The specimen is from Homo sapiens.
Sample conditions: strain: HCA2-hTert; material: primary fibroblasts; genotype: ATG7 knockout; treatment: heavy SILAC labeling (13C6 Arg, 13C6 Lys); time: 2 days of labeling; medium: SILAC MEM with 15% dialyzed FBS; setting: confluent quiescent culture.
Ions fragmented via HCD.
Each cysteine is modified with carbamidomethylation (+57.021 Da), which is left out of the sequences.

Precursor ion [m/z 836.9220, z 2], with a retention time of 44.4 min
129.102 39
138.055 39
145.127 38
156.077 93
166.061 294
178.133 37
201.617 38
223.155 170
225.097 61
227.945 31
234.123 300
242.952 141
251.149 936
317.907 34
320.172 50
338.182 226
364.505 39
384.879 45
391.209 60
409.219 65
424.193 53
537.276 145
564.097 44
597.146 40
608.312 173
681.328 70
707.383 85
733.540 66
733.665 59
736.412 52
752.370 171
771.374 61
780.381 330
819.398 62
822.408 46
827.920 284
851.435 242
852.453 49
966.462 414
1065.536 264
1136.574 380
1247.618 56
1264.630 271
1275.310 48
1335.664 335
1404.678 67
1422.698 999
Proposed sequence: LHSAQAVDVASASNFR, probability 99%
Monoisotopic mass: 1671.8329 Da; Protein's organism: Homo sapiens; Neutral mass: 1671.829 Da; Residues whose order the peaks leave open: S11-R16
Fragment matches: 223.155 [a2], 225.097 [int. HS], 251.149 [b2], 320.172 [b3-H2O], 338.182 [b3], 391.209 [b4-H2O], 409.219 [b4], 424.193 [int. HSAQ], 537.276 [b5], 608.312 [b6], 681.328 [y6], 707.383 [b7], 752.370 [y7], 771.374 [y15-H2O++], 780.381 [y15++], 822.408 [b8], 827.920 [parent-H2O++], 851.435 [y8], 966.462 [y9], 1065.536 [y10], 1136.574 [y11], 1264.630 [y12], 1335.664 [y13], 1404.678 [y14-H2O], 1422.698 [y14]